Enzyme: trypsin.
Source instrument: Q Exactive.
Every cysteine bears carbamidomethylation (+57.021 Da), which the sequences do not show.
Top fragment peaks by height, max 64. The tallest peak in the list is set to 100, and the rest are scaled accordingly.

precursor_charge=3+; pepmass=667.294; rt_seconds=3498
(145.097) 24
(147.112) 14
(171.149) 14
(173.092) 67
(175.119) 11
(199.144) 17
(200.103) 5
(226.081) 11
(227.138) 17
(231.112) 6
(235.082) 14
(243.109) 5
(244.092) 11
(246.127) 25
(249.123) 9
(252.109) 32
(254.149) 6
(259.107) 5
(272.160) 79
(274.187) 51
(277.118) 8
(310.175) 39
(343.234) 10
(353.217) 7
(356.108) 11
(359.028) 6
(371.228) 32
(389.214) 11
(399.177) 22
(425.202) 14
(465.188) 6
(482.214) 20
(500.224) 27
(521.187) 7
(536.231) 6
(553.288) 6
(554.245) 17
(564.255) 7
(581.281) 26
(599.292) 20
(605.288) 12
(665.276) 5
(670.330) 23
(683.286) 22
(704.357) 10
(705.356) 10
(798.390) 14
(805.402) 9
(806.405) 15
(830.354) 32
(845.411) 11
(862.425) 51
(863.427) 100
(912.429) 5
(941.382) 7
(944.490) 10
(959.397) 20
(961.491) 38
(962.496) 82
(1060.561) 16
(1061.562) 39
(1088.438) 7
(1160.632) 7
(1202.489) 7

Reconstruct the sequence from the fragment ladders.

The uncharged mass of the precursor at m/z 667.294 (3+) is 1998.860 Da.

y ions, from the C-terminus, starting at water plus a proton (19.018):
y1 147.112: +128.094 = K
y2 310.175: +163.063 = Y
y3 425.202: +115.027 = D
y4 554.245: +129.043 = E
y5 683.286: +129.041 = E
y6 830.354: +147.068 = F
y7 959.397: +129.043 = E
y8 1088.438: +129.041 = E
y9 1202.489: +114.051 = N
From the final y ion to the whole peptide (MH+): 797.38 = an unassigned stretch

Here is the b series, read from the N-terminus and starting from a proton (1.007):
b2 252.109: +251.102 = a gap consistent with H + N
b3 399.177: +147.068 = F
b4 500.224: +101.047 = T
b5 599.292: +99.068 = V
b6 670.330: +71.038 = A
b7 798.390: +128.060 = Q
b8 912.429: +114.039 = N

The steps fix <251.102>FTVAQNEEFEEDYK, where a mass stands for residues that they leave open.

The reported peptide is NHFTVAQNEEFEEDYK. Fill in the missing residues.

Gap 251.102 -> NH (251.102)
Peptide mass: 1998.860 Da (calculated).

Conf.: 0.99
Annotation: 147.112 (y1), 310.175 (y2), 425.202 (y3), 554.245 (y4), 683.286 (y5), 830.354 (y6), 959.397 (y7), 1088.438 (y8), 1202.489 (y9), 252.109 (b2), 399.177 (b3), 500.224 (b4), 599.292 (b5), 670.330 (b6), 798.390 (b7), 912.429 (b8), 536.231 (y4-H2O), 665.276 (y5-H2O), 941.382 (y7-H2O), 235.082 (b2-NH3), 482.214 (b4-H2O), 581.281 (b5-H2O), 521.187 (int(FEED))
Apparently also in the isolation window: TAVVVGTVTDDVR [z=2] - 173.092 (b2), 175.119 (y1), 272.160 (b3), 274.187 (y2), 371.228 (b4), 389.214 (y3), 605.288 (y5), 704.357 (y6), 805.402 (y7), 862.425 (y8), 961.491 (y9), 1060.561 (y10)